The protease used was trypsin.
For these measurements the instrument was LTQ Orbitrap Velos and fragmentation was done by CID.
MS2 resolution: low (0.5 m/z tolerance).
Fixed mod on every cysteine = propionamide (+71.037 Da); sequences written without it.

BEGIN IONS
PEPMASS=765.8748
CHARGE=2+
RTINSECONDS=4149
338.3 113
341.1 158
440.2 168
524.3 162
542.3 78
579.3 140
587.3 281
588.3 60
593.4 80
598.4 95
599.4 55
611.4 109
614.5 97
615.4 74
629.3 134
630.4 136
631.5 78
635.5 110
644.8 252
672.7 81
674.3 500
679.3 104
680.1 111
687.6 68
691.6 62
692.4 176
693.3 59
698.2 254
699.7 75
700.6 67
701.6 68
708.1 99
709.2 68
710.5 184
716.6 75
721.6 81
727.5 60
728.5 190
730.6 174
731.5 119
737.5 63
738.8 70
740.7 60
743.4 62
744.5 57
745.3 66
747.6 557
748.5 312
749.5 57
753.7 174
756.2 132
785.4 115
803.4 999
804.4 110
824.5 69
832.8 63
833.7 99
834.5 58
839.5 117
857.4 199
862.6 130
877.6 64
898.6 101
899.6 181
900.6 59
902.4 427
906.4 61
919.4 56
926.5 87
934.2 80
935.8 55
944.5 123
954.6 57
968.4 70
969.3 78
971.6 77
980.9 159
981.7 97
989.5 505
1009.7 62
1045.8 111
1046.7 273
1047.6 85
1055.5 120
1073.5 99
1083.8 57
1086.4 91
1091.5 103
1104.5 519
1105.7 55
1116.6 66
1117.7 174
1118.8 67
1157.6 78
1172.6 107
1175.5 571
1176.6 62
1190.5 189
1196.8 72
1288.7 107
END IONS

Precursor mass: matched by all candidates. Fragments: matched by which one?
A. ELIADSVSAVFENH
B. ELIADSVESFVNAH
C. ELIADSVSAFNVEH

Best fit: B
Matched b and y ions by option: 13 for A, 19 for B and 13 for C.

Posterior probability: 99%
Matched peaks:
mz,ion
341.1,y3
440.2,y4
587.3,y5
674.3,y6
803.4,y7
902.4,y8
989.5,y9
1104.5,y10
1175.5,y11
1288.7,y12
644.8,y12²⁺
701.6,y13²⁺
542.3,b5
629.3,b6
728.5,b7
857.4,b8
944.5,b9
1091.5,b10
1190.5,b11
1157.6,y11-H2O
338.3,b3-H2O
524.3,b5-H2O
611.4,b6-H2O
710.5,b7-H2O
926.5,b9-H2O
1073.5,b10-H2O
1172.6,b11-H2O
804.4,y7 M+1
1105.7,y10 M+1
1176.6,y11 M+1